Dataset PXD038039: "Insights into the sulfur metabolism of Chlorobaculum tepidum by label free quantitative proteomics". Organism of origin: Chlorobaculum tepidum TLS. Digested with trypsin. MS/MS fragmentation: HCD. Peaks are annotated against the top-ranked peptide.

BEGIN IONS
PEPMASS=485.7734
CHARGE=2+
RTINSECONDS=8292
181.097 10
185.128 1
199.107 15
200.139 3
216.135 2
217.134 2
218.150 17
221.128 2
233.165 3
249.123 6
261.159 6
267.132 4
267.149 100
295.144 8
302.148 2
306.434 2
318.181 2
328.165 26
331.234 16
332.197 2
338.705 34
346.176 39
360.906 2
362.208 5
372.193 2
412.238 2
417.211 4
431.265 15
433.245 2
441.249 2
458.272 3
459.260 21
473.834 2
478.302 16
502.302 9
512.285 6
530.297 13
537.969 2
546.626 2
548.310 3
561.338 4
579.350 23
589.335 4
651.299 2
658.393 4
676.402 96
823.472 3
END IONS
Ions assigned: 218.150 y2; 331.234 y3; 478.302 y4; 579.350 y5; 676.402 y6; 338.705 y6++; 823.472 y7; 412.238 y7++; 295.144 b2; 200.139 y2-H2O; 561.338 y5-H2O; 658.393 y6-H2O; 267.149 a2; 181.097 int(PT-H2O); 185.128 int(LA); 199.107 int(PT); 221.128 int(TF-CO); 233.165 int(FL-CO); 249.123 int(TF); 261.159 int(FL); 328.165 int(FPT-H2O); 332.197 int(FLA); 346.176 int(FPT); 362.208 int(TFL); 433.245 int(TFLA); 459.260 int(PTFL); 530.297 int(PTFLA)
Proposed sequence: FFPTFLAK
Conf.: confident, 99%
Mods: none | Calculated mass: 969.5324 Da | Mass error: -0.1 ppm | Share of listed intensity explained: 87% | Cleavages seen: 6 of 7 | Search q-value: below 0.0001 | Order not fixed by the main ion series: A7-K8